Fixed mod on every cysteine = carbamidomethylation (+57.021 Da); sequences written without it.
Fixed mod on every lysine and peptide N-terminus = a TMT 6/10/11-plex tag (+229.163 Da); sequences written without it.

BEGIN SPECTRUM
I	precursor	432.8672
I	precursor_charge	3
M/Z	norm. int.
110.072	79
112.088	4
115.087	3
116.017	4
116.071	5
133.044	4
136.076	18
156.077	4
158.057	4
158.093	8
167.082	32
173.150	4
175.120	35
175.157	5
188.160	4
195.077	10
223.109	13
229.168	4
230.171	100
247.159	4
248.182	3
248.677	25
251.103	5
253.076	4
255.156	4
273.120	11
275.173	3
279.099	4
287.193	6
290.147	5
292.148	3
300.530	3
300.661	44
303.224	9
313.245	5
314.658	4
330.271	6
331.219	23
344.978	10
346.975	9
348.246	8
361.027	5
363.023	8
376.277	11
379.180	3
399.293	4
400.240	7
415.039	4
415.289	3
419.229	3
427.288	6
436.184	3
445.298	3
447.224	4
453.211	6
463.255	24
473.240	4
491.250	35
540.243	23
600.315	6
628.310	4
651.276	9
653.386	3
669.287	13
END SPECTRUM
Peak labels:
175.120: y1+ +R
290.147: y2+ +D
453.211: y3+ +Y
540.243: y4+ +S
669.287: y5+ +E
331.219: b1+ +T
491.250: b2+ +C
628.310: b3+ +H
314.658: b3++
379.180: b4++ +E
158.093: y1-NH3+
273.120: y2-NH3+
436.184: y3-NH3+
651.276: y5-H2O+
473.240: b2-H2O+
303.224: a1+
463.255: a2+
600.315: a3+
223.109: int. SY-CO
251.103: int. SY
279.099: int. YD
110.072: imm. H
112.088: imm. R-NH3
133.044: imm. C(cam)
136.076: imm. Y
230.171: intact tag
Call: TCHESYDR
ID confidence: leaning
Lower-ranked matches: TCHESYN(deam)R - doubtful
Different peptides fit this precursor.
Observed mass: 1295.580 Da

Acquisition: Sample origin: Mus musculus. Conditions of this sample: strain: C57BL/6J; material: pancreatic islets.